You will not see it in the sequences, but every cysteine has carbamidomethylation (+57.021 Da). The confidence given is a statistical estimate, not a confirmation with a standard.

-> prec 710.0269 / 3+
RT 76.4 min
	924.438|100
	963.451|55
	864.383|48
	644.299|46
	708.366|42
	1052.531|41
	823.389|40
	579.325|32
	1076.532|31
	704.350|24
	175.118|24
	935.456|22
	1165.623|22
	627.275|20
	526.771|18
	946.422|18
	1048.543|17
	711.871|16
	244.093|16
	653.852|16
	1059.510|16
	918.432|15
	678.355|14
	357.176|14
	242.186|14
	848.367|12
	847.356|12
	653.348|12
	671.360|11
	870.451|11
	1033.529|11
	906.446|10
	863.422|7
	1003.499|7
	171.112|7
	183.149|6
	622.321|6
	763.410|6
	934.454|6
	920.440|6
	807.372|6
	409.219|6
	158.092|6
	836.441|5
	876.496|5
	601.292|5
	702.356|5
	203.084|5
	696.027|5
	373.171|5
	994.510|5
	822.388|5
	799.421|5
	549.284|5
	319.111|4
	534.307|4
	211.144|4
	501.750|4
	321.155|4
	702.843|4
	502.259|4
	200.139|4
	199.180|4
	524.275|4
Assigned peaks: y1-NH3 158.092 | int GI 171.112 | y1 175.118 | int LK 242.186 | y2-NH3 321.155 | y3 409.219 | y9++ 526.771 | y5 579.325 | b5-NH3 627.275 | b5 644.299 | b11++ 653.348 | b11++ iso1 653.852 | prec-NH3+++ 704.350 | y6 708.366 | y7 823.389 | b7-NH3 847.356 | b7 864.383 | y8 924.438 | a8 935.456 | b8-NH3 946.422 | b8 963.451 | a9 1048.543 | y9 1052.531 | b9-NH3 1059.510 | b9 1076.532 | y10 1165.623
Proposed peptide: [+43.0058]-RLSEDYGVLKTDEGIAYR - very high, 99%
Elemental formula: C92H146N26O32 | Explained intensity: 72% | Protein match: Peroxiredoxin-2 (PRDX2, P32119) | Position in protein: 110-127 | Protein's organism: Homo sapiens | Neutral mass: 2127.059 Da

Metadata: The material is from Homo sapiens. Sample conditions: material: cultured cells; fraction: HILIC fraction 10. Digestion enzyme: trypsin. Fragmentation: HCD.